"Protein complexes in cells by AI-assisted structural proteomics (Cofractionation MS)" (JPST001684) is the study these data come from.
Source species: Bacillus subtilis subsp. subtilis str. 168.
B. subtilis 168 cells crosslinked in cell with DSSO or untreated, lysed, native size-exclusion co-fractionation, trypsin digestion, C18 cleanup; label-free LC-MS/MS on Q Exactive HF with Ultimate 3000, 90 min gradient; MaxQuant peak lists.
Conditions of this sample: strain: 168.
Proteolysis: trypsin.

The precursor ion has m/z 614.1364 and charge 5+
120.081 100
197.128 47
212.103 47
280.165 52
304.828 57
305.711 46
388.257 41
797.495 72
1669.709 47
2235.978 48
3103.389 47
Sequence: IGMTQVFAENGDLIPVTVIEAAPNVVLQK
Assignment confidence: tentative
Not ruled out: -
Measured neutral mass: 3065.646 Da
Fragment annotation:
120.081 100 imm F
197.128 47 n/a
212.103 47 n/a
280.165 52 n/a
304.828 57 n/a
305.711 46 n/a
388.257 41 y3
797.495 72 y7
1669.709 47 n/a
2235.978 48 n/a
3103.389 47 n/a